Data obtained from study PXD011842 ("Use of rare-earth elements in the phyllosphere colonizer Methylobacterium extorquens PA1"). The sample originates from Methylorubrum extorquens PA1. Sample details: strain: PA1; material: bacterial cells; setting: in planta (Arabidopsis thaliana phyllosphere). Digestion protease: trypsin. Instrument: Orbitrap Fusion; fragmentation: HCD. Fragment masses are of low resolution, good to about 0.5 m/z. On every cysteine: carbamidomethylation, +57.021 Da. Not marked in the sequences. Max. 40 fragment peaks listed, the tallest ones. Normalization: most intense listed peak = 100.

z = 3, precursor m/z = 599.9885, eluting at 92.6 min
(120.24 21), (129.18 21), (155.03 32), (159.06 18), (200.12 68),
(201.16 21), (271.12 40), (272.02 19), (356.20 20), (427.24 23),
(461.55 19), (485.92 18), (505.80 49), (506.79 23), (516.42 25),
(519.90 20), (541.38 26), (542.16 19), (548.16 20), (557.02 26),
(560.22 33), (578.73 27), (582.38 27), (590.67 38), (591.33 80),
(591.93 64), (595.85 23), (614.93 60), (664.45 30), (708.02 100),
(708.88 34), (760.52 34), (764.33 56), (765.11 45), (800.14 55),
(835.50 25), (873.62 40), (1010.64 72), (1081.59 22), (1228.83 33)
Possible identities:
- GAAALSVFAHLEDLVER | confident
Theoretical neutral mass: 1796.9421 Da | Matched intensity: 56% | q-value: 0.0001 | Precursor neutral mass: 1796.944 Da | Order not shown by the fragments: G1-A2, E12-D13, L14-R17
Assigned peaks:
(120.24 21) imm. F, (129.18 21) b2+, (155.03 32) ?, (159.06 18) ?, (200.12 68) b3+,
(201.16 21) ?, (271.12 40) b4+, (272.02 19) ?, (356.20 20) ?, (427.24 23) ?,
(461.55 19) ?, (485.92 18) ?, (505.80 49) y8++, (506.79 23) ?, (516.42 25) y4+,
(519.90 20) b11++, (541.38 26) y9++, (542.16 19) ?, (548.16 20) ?, (557.02 26) ?,
(560.22 33) ?, (578.73 27) ?, (582.38 27) ?, (590.67 38) ?, (591.33 80) ?,
(591.93 64) ?, (595.85 23) ?, (614.93 60) y10++, (664.45 30) y11++, (708.02 100) y12++,
(708.88 34) ?, (760.52 34) y6+, (764.33 56) y13++, (765.11 45) ?, (800.14 55) y14++,
(835.50 25) y15++, (873.62 40) y7+, (1010.64 72) y8+, (1081.59 22) y9+, (1228.83 33) y10+